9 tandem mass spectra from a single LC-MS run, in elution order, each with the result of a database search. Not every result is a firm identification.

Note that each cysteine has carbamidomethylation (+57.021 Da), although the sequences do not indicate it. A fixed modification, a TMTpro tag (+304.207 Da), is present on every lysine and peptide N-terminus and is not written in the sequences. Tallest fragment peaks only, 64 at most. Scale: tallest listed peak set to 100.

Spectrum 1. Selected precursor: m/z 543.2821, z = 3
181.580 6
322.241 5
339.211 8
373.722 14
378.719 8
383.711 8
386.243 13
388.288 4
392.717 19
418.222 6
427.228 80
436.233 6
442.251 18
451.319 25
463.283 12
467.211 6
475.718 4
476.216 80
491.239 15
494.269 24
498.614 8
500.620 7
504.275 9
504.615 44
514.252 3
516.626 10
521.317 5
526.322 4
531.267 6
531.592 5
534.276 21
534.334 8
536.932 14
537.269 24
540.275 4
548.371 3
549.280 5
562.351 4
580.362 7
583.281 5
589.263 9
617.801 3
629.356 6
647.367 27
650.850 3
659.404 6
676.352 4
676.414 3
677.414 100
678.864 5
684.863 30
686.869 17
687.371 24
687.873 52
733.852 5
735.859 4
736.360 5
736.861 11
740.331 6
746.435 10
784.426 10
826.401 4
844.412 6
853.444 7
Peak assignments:
ion	m/z
y(1) +K	451.319
y(2) +E	580.362
y(3) +P	677.414
y(3)(2+)	339.211
y(4) +S[Phospho]	844.412
y(5)(2+) +H	491.239
y(7)(2+) +PS	583.281
b(2) +SA	463.283
b(4) +PS	647.367
b(5) +H	784.426
b(5)(2+)	392.717
b(6)(2+) +S[Phospho]	476.216
b(8)(2+) +PE	589.263
y(2)-18	562.351
y(3)-18	659.404
y(4)-98	746.435
y(4)-18	826.401
y(4)-98(2+)	373.722
y(5)-98(2+)	442.251
b(4)-18	629.356
b(5)-18(2+)	383.711
b(6)-98	853.444
b(6)-98(2+)	427.228
b(6)-18(2+)	467.211
b(8)-98(2+)	540.275
Ranking:
#1 SAPSHS[Phospho]PEK | 99%
Calculated mass: 1626.8264 Da
Matched intensity: 54%
Backbone bonds with an ion: 6 of 8
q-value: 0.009
Precursor neutral mass: 1626.824 Da
Order taken from the database: S1-A2, P3-S4

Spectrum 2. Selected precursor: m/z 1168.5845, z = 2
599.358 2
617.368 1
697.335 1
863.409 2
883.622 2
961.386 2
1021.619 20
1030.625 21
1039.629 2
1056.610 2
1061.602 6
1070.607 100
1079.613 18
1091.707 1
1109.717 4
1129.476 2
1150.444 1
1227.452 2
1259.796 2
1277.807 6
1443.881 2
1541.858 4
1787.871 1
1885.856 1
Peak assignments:
ion	m/z
y(2) +KK	883.622
y(4) +PE	1109.717
y(6) +PA	1277.807
y(8) +PS[Phospho]	1541.858
b(7)	1227.452
b(10) +PEK	1885.856
y(4)-18	1091.707
y(6)-18	1259.796
y(8)-98	1443.881
b(3)-98	697.335
b(5)-98	961.386
b(7)-98	1129.476
b(10)-98	1787.871
Ranking:
#1 S[Phospho]RS[Phospho]PS[Phospho]PAPEKK | 98%
Calculated mass: 2335.1561 Da
Matched intensity: 16%
Backbone bonds with an ion: 5 of 10
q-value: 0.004
Precursor neutral mass: 2335.154 Da
Order taken from the database: S1-S3, P4-S5, P6-A7, P8-E9

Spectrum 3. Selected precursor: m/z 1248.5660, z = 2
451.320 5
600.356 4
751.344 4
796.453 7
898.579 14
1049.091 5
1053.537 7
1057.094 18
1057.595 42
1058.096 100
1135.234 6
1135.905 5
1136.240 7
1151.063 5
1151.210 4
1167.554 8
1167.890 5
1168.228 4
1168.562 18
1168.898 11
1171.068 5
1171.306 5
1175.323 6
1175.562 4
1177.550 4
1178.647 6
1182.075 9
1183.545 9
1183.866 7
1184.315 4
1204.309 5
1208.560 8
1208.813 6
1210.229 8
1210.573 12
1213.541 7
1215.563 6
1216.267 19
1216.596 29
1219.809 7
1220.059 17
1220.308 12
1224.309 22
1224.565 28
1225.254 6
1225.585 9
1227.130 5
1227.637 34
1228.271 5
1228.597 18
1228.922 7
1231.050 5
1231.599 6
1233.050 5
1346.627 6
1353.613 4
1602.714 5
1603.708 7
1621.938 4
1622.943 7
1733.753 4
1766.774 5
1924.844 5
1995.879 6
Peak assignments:
ion	m/z
y(1) +K	451.320
y(6)	1053.537
y(7) +D	1168.562
b(5)	796.453
b(8) +S[Phospho]YS	1213.541
y(11)-98	1602.714
b(12)-98	1603.708
Ranking:
#1 VASAYS[Phospho]YSDDEEETNK | 60%
#2 VASAYSYS[Phospho]DDEEETNK | 15%
Too few site-determining ions to place the modification firmly.
Precursor neutral mass: 2495.117 Da

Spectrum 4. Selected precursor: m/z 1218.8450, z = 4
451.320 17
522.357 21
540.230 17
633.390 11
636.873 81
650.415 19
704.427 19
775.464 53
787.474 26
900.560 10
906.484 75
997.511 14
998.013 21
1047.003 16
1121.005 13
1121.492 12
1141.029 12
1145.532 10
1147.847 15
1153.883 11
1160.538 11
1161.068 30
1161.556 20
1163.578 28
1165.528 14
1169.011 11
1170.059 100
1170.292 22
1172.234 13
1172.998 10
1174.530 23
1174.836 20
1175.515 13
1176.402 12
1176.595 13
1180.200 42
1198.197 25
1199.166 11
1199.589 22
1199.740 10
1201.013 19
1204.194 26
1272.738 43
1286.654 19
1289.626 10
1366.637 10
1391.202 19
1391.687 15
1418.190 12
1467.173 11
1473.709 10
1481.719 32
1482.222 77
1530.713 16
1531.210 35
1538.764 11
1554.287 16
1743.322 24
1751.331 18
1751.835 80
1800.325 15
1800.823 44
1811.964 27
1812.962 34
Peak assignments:
ion	m/z
y(1) +K	451.320
y(2) +A	522.357
y(3) +Q	650.415
y(4) +H	787.474
y(5) +L	900.560
y(8) +PQF	1272.738
y(8)(2+)	636.873
y(13)	1811.964
y(13)(2+)	906.484
b(4)	633.390
b(5) +A	704.427
b(6) +A	775.464
b(25)(2+)	1530.713
b(30)(2+)	1800.325
b(11)-98	1286.654
b(17)-98(2+)	997.511
b(22)-98(2+)	1289.626
b(25)-98(2+)	1481.719
b(30)-98(2+)	1751.331
internal PPTED	540.230
b(17)-98(2+) M+1	998.013
b(25)-98(2+) M+1	1482.222
b(25)(2+) M+1	1531.210
b(30)-98(2+) M+1	1751.835
b(30)(2+) M+1	1800.823
y(13) M+1	1812.962
Ranking:
#1 LSAGAAPSEES[Phospho]PERPVEPTEEQQQQPPTEDPQFLHQAK with an M+1 precursor | 25%
#2 LSAGAAPS[Phospho]EESPERPVEPTEEQQQQPPTEDPQFLHQAK with an M+1 precursor | 20%
#3 LSAGAAPS[Phospho]EESPERPVEPTEEQQ[Deamidated]QQPPTEDPQFLHQAK | 15%
#4 LSAGAAPS[Phospho]EESPERPVEPTEEQQQ[Deamidated]QPPTEDPQFLHQAK | 15%
Precursor neutral mass: 4871.351 Da (M+1 peak)

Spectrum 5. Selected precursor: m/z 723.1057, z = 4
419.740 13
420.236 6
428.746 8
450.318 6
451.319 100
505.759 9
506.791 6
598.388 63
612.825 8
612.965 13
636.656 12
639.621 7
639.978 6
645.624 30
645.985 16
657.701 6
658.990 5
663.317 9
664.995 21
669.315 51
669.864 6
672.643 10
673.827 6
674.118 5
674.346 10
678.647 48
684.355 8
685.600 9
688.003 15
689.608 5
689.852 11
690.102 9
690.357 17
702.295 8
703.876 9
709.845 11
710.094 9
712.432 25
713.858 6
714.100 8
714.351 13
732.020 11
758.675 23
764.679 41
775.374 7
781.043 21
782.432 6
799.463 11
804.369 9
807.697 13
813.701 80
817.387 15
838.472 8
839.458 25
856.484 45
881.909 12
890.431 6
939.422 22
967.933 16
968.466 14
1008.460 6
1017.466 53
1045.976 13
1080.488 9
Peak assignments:
ion	m/z
y(1) +K	451.319
y(2) +F	598.388
y(3) +N	712.432
y(4) +S	799.463
y(5) +G	856.484
y(5)(2+)	428.746
y(7)(2+) +GV	506.791
b(5)(2+)	505.759
b(7)(2+) +TL	612.825
b(10)(2+) +S[Phospho]LE	817.387
b(11)(2+) +E	881.909
b(12)(2+) +N[Deamidated]	939.422
b(13)(2+) +G	967.933
b(13)(3+)	645.624
b(14)(2+) +V	1017.466
b(14)(3+)	678.647
b(15)(2+) +G	1045.976
b(17)(3+) +SN	764.679
b(18)(3+) +F	813.701
y(4)-17	782.432
y(5)-18	838.472
y(5)-17	839.458
y(5)-18(2+)	419.740
y(5)-17(2+)	420.236
b(9)-98(2+)	703.876
b(12)-98(2+)	890.431
b(14)-18(2+)	1008.460
b(16)-18(2+)	1080.488
Ranking:
#1 RPS[Phospho]ERTLS[Phospho]LEEN[Deamidated]GVGSNFK | 90%
Calculated mass: 2888.3968 Da
Matched intensity: 62%
Backbone bonds with an ion: 11 of 18
Precursor neutral mass: 2888.394 Da
Order taken from the database: R1-R5, T6-L7, S8-E10

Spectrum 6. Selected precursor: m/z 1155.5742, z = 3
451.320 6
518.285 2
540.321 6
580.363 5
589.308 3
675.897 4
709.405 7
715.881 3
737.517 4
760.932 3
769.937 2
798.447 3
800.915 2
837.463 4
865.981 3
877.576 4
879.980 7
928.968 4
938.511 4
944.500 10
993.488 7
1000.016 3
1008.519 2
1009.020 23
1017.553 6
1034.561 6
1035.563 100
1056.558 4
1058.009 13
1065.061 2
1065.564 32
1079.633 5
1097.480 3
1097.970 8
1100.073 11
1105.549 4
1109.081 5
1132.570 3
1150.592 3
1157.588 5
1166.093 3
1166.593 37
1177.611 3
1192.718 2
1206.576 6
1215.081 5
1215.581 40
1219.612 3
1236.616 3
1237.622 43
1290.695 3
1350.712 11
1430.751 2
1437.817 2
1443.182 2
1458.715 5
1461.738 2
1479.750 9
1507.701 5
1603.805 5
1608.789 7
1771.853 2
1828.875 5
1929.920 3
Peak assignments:
ion	m/z
y(1) +K	451.320
y(2) +E	580.363
y(3) +E	709.405
y(4) +Q	837.463
y(5) +T	938.511
y(6) +P	1035.563
y(6)(2+)	518.285
y(7) +D	1150.592
y(8) +S	1237.622
y(9) +I	1350.712
y(10) +E	1479.750
y(11) +E	1608.789
y(12) +Y	1771.853
y(13) +G	1828.875
y(14) +T	1929.920
b(1) +K	737.517
b(5)	1177.611
b(5)(2+)	589.308
b(6) +L	1290.695
b(12)(2+)	928.968
b(13)(2+) +E	993.488
b(14)(2+) +E	1058.009
b(17)(2+) +ISD	1215.581
b(21)(2+)	1443.182
b(22)(2+) +E	1507.701
y(6)-18	1017.553
y(7)-18	1132.570
y(8)-18	1219.612
y(10)-18	1461.738
b(3)-98	877.576
b(5)-98	1079.633
b(5)-98(2+)	540.321
b(6)-98	1192.718
b(8)-18	1430.751
b(8)-98(2+)	675.897
b(8)-18(2+)	715.881
b(9)-98	1437.817
b(10)-98(2+)	769.937
b(11)-98(2+)	798.447
b(12)-98(2+)	879.980
b(13)-98(2+)	944.500
b(14)-98(2+)	1009.020
b(15)-98(2+)	1065.564
b(15)-18(2+)	1105.549
b(16)-98(2+)	1109.081
b(17)-98(2+)	1166.593
b(17)-18(2+)	1206.576
b(22)-98(2+)	1458.715
Ranking:
#1 KAS[Phospho]SDLSASTGYEEISDPTQEEK | 70%
#2 KASS[Phospho]DLSASTGYEEISDPTQEEK | 30%
Too few site-determining ions to place the modification firmly.
Precursor neutral mass: 3463.701 Da

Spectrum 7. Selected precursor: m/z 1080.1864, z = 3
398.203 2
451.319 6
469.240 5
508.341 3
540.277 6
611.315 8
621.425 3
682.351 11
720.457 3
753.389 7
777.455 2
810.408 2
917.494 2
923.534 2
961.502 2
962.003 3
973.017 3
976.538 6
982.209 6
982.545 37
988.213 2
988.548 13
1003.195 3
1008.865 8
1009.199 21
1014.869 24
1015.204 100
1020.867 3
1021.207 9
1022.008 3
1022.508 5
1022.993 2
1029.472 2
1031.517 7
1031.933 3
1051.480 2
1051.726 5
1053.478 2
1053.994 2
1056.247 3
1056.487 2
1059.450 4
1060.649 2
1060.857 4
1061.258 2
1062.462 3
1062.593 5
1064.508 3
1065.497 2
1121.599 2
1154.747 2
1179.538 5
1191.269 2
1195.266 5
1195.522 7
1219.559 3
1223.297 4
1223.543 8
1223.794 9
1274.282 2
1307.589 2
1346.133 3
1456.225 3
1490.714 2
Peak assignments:
ion	m/z
y(1) +K	451.319
y(5)	923.534
b(6)	1064.508
b(7) +D	1179.538
b(8) +Q	1307.589
y(7)-98	1121.599
y(8)-98(2+)	777.455
y(10)-98(2+)	917.494
y(11)-17(2+)	1022.008
b(11)-98(2+)	961.502
b(11)-98(2+) M+1	962.003
y(11)-17(2+) M+1	1022.508
Ranking:
#1 LLHNS[Phospho]DDQS[Phospho]LKS[Phospho]ETEELK | 55%
Precursor neutral mass: 3237.537 Da

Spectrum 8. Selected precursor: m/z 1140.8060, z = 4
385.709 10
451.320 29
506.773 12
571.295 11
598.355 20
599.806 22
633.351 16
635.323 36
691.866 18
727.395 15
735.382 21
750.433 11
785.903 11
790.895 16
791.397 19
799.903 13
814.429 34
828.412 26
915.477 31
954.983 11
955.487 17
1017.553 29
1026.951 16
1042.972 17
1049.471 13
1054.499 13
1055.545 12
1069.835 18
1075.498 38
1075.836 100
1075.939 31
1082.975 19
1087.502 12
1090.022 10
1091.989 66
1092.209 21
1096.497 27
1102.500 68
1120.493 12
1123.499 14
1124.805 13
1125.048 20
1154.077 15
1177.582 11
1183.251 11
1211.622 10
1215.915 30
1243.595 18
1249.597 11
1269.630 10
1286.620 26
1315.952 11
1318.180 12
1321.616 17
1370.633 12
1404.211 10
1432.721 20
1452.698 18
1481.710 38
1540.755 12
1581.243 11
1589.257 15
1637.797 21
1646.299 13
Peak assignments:
ion	m/z
y(1) +K	451.320
y(2) +M[Oxidation]	598.355
y(3) +E	727.395
y(4) +S	814.429
y(5) +T	915.477
y(8) +NEQ	1286.620
y(22)(2+)	1452.698
y(25)(2+) +SEG	1589.257
b(4)	633.351
b(5)(2+) +H	385.709
b(7)(2+) +LE	506.773
b(8)(2+) +E	571.295
b(9)(2+) +G	599.806
b(10) +A	1269.630
b(10)(2+)	635.323
b(11)(2+) +L	691.866
b(12)(2+) +S	735.382
b(13)(2+) +E	799.903
b(14)(2+) +G	828.412
b(17)(2+) +PGV	954.983
y(4)-64	750.433
b(13)-18(2+)	790.895
b(14)-18	1637.797
b(13)-18(2+) M+1	791.397
b(17)(2+) M+1	955.487
Ranking:
#1 GVGDHLEEGALSEGPGVELLRVDS[Phospho]TEEINEQTSEM[Oxidation]K with an M+1 precursor | 65%
#2 GVGDHLEEGALSEGPGVELLRVDST[Phospho]EEINEQTSEM[Oxidation]K with an M+1 precursor | 25%
Too few site-determining ions to place the modification firmly.
Precursor neutral mass: 4559.195 Da (M+1 peak)

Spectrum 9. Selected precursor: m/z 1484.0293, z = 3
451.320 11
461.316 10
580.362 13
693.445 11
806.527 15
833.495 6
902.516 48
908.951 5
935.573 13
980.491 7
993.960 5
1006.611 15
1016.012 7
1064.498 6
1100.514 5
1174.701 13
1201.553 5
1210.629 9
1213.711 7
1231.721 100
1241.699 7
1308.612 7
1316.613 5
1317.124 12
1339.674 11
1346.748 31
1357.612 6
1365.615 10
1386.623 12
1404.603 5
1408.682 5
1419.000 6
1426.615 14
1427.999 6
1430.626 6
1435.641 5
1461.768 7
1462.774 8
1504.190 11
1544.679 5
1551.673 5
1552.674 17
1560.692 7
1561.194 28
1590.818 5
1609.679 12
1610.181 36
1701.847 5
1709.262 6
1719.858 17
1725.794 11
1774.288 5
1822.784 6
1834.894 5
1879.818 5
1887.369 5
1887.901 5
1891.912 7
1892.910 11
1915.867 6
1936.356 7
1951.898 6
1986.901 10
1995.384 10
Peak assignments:
ion	m/z
y(1) +K	451.320
y(2) +E	580.362
y(3) +L	693.445
y(4) +L	806.527
y(5) +E	935.573
y(6) +A	1006.611
y(8) +PA	1174.701
y(9) +G	1231.721
y(10) +D	1346.748
y(11) +D	1461.768
y(12) +E	1590.818
y(13) +E	1719.858
y(14) +D	1834.894
y(15) +G	1891.912
y(31)(2+)	1725.794
y(35)(2+)	1995.384
b(1) +R	461.316
b(4) +PQF	833.495
b(7) +S[Phospho]PI	1210.629
b(8) +E	1339.674
b(16)(2+)	1064.498
b(24)(2+)	1430.626
b(27)(2+) +EDD	1610.181
b(32)(2+)	1822.784
y(9)-18	1213.711
y(13)-18	1701.847
b(5)-98	902.516
b(8)-98	1241.699
b(13)-98(2+)	908.951
b(23)-98(2+)	1317.124
b(27)-98(2+)	1561.194
b(31)-98(2+)	1709.262
y(11) M+1	1462.774
y(15) M+1	1892.910
Ranking:
#1 RPQFS[Phospho]PIESCQAEAAAASN[Deamidated]GTGDEEDDGPAAELLEK | 55%
#2 RPQFS[Phospho]PIESCQAEAAAASNGTGDEEDDGPAAELLEK with an M+1 precursor | 25%
#3 RPQFS[Phospho]PIESCQ[Deamidated]AEAAAASNGTGDEEDDGPAAELLEK | 5%
Either deamidation, or the instrument picked a heavier isotope.
Precursor neutral mass: 4449.066 Da

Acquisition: The sample under study is from Mus musculus. Recorded for this sample: material: bone marrow-derived macrophages. Proteins were digested with trypsin. Spectra were acquired by CID fragmentation; the instrument was Orbitrap Eclipse.